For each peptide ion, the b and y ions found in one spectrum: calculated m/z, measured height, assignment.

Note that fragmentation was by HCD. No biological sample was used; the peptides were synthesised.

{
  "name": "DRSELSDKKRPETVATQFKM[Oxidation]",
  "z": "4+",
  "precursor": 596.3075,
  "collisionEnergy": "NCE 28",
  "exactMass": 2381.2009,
  "masses": [166.0532, 294.1482, 335.6651, 441.2166, 488.2100, 514.9339, 527.2924, 547.9567, 565.6346, 569.2752, 571.6357, 601.2940, 605.3183, 632.3400, 648.0045, 670.3229, 697.0273, 726.3874, 739.7256, 741.3600, 771.8972, 803.3530, 821.4314, 856.9500, 907.4738, 971.5031, 1045.0372],
  "heights": [73, 36, 18, 36, 27, 18, 55, 82, 18, 27, 100, 18, 64, 18, 55, 45, 36, 18, 18, 36, 9, 64, 27, 36, 18, 36, 18],
  "assignment": ["y1", "y2", "y5^2", "y3", "b4", "b13^3", "y13^3", "b14^3", "y14^3", "y4", "b15^3", "b5", "b16^3", "y16^3", "b17^3", "y5", "b18^3", "y12^2", "b19^3", "y6", "b13^2", "b7", "b14^2", "b15^2", "b16^2", "b17^2", "b18^2"]
}

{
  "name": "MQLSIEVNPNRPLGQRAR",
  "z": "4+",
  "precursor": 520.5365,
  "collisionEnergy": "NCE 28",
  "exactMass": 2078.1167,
  "masses": [260.1064, 373.1904, 459.9323, 502.9464, 540.6411, 569.6518, 582.8391, 607.3465, 639.8605, 650.0327, 689.3947, 753.9160, 810.4581, 853.9741],
  "heights": [28, 5, 5, 11, 17, 59, 6, 100, 7, 11, 7, 9, 3, 5],
  "assignment": ["b2", "b3", "y12^3", "y13^3", "y14^3", "y15^3", "y10^2", "y16^3", "y11^2", "y17^3", "y12^2", "y13^2", "y14^2", "y15^2"]
}

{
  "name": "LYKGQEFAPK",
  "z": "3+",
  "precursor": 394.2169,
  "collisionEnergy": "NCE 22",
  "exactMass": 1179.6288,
  "masses": [147.1128, 244.1656, 277.1547, 315.2027, 360.1898, 452.7480, 462.2711, 534.2797, 590.3297, 591.3137, 719.3723, 776.3937],
  "heights": [3, 11, 2, 5, 2, 29, 7, 100, 2, 4, 3, 16],
  "assignment": ["y1", "y2", "b2", "y3", "y6^2", "y8^2", "y4", "y9^2", "b5", "y5", "y6", "y7"]
}

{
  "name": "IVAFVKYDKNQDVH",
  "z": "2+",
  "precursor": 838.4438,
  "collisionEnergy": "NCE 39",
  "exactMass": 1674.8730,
  "masses": [156.0768, 213.1598, 255.1452, 284.1969, 370.1721, 431.2653, 498.2307, 530.3337, 573.7805, 612.2736, 740.3686, 821.4920, 855.3955, 936.5189, 1018.4589, 1146.5538, 1245.6222],
  "heights": [100, 87, 24, 67, 6, 12, 3, 1, 2, 8, 9, 1, 5, 3, 8, 6, 2],
  "assignment": ["y1", "b2", "y2", "b3", "y3", "b4", "y4", "b5", "y9^2", "y5", "y6", "b7", "y7", "b8", "y8", "y9", "y10"]
}

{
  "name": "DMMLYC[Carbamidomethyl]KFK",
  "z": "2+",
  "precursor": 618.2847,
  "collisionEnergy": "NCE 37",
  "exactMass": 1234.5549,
  "masses": [147.1128, 247.0747, 294.1812, 373.1887, 378.1152, 422.2762, 429.7307, 491.1992, 495.2510, 582.3068, 745.3702, 858.4542, 989.4947],
  "heights": [13, 100, 23, 4, 22, 24, 3, 3, 1, 34, 50, 31, 20],
  "assignment": ["y1", "b2", "y2", "y5^2", "b3", "y3", "y6^2", "b4", "y7^2", "y4", "y5", "y6", "y7"]
}

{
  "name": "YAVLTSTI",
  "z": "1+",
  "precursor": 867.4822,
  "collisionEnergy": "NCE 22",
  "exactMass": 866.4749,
  "masses": [233.1496, 235.1077, 320.1816, 334.1761, 421.2293, 447.2602, 534.3134, 548.3079, 633.3818, 635.3399],
  "heights": [7, 9, 7, 70, 30, 58, 60, 100, 26, 45],
  "assignment": ["y2", "b2", "y3", "b3", "y4", "b4", "y5", "b5", "y6", "b6"]
}

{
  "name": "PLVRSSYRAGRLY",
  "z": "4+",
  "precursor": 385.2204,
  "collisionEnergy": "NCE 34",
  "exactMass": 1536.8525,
  "masses": [182.0812, 211.1441, 295.1652, 368.2166, 410.2230, 415.2388, 443.2458, 449.7483, 480.9405, 493.2643, 508.2878, 536.7803, 579.3250, 622.3546],
  "heights": [8, 3, 3, 1, 3, 1, 33, 2, 100, 3, 6, 9, 9, 1],
  "assignment": ["y1", "b2", "y2", "y6^2", "y10^3", "b11^3", "y11^3", "y7^2", "y12^3", "y8^2", "y4", "y9^2", "y5", "b11^2"]
}

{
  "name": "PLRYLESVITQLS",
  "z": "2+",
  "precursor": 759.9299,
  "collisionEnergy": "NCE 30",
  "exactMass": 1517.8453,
  "masses": [211.1441, 347.1925, 367.2452, 386.7213, 430.2372, 448.2402, 479.7715, 536.3135, 561.3243, 586.8373, 643.3926, 772.4352, 859.4672, 958.5356, 1071.6198, 1172.6674],
  "heights": [6, 22, 9, 4, 28, 22, 46, 31, 7, 44, 11, 35, 33, 100, 94, 69],
  "assignment": ["b2", "y3", "b3", "b6^2", "b7^2", "y4", "b8^2", "b9^2", "y5", "b10^2", "b5", "b6", "b7", "b8", "b9", "b10"]
}

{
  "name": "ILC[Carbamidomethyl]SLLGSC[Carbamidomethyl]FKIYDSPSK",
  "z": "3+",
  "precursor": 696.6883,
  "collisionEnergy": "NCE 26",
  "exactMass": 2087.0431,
  "masses": [227.1754, 331.1976, 387.2061, 418.2296, 474.2381, 533.2566, 587.3221, 622.8026, 666.3187, 694.8294, 696.8726, 700.4062, 751.3714, 807.9135, 809.4039, 851.4294, 931.4448, 937.4989, 987.9868, 1388.6515],
  "heights": [23, 3, 9, 13, 5, 2, 5, 2, 5, 31, 13, 2, 29, 13, 3, 40, 100, 2, 13, 2],
  "assignment": ["b2", "y3", "b3", "y4", "b4", "y5", "b5", "y10^2", "y11^2", "y12^2", "b12^2", "b6", "y13^2", "y14^2", "y7", "y15^2", "y16^2", "y8", "y17^2", "y12"]
}

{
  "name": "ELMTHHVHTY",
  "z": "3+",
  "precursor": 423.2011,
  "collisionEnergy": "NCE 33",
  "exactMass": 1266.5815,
  "masses": [182.0812, 243.1339, 283.1288, 328.6612, 397.1906, 420.1878, 424.7078, 447.7145, 493.2373, 513.2347, 519.2562, 543.7611, 569.7767, 656.3151, 749.3399, 793.3740, 894.4217],
  "heights": [80, 7, 100, 12, 54, 42, 3, 48, 6, 37, 9, 3, 3, 30, 1, 9, 5],
  "assignment": ["y1", "b2", "y2", "y5^2", "y6^2", "y3", "b7^2", "y7^2", "b8^2", "y8^2", "y4", "b9^2", "y9^2", "y5", "b6", "y6", "y7"]
}

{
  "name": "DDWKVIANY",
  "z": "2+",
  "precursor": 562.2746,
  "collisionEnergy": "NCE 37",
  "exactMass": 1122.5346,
  "masses": [182.0812, 231.0612, 296.1241, 417.1405, 545.2354, 644.3038, 707.4086, 757.3879, 828.4250],
  "heights": [100, 20, 21, 41, 21, 82, 6, 26, 10],
  "assignment": ["y1", "b2", "y2", "b3", "b4", "b5", "y6", "b6", "b7"]
}